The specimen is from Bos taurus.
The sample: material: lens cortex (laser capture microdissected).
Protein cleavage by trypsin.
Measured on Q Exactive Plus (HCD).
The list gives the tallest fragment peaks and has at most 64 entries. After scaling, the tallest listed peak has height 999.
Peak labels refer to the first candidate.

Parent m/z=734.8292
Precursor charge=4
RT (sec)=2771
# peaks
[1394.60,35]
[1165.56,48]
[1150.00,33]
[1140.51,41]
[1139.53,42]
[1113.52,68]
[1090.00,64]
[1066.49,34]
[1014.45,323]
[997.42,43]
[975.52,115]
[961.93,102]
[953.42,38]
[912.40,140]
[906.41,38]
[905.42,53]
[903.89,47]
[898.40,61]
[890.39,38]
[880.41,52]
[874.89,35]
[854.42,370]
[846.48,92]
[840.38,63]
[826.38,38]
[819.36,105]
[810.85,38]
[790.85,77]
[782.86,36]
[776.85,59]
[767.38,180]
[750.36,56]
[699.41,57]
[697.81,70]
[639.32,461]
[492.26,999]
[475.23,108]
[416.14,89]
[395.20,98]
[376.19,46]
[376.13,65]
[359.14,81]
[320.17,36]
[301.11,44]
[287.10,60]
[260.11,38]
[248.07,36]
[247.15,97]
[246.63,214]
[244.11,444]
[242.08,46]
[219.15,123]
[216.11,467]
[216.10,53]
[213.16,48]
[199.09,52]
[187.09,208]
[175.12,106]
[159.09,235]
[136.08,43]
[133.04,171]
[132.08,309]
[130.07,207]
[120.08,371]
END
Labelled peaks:
175.12  y1 +R
395.20  y3 +GY
492.26  y4 +P
246.63  y4 2+
639.32  y5 +F
320.17  y5 2+
767.38  y6 +Q
854.42  y7 +S
1014.45  y8 +C[Carbamidomethyl]
1113.52  y9 +V
826.38  y14 2+
1090.00  y19 2+
1139.53  y20 2+ +V
898.40  y24 3+
244.11  b2 +GW
359.14  b3 +D
819.36  b16 2+
912.40  b17 2+ +W
961.93  b18 2+ +V
475.23  y4-NH3
750.36  y6-NH3
997.42  y8-NH3
810.85  b16-NH3 2+
903.89  b17-NH3 2+
953.42  b18-NH3 2+
216.11  a2
216.10  int. SQ
248.07  int. C[Carbamidomethyl]S
260.11  int. VC[Carbamidomethyl]
287.10  int. DGN
301.11  int. GNE
376.13  int. C[Carbamidomethyl]SQ
416.14  int. DGNE
120.08  F immonium
133.04  C(cam) immonium
136.08  Y immonium
159.09  W immonium
Best hit: GWDGNEVGSFHVHSGAWVC[Carbamidomethyl]SQFPGYR [confident]
Molecular formula: C132H178N38O38S
Theoretical neutral mass: 2935.2885 Da
Share of listed intensity explained: 74%
Backbone bonds with an ion: 14 of 25
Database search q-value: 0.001
Protein's organism: Bos taurus
Cleavage: one end was not made by the enzyme
Order taken from the database: G1-W2, G4-E6, G8-V12, H13-A16, G24-Y25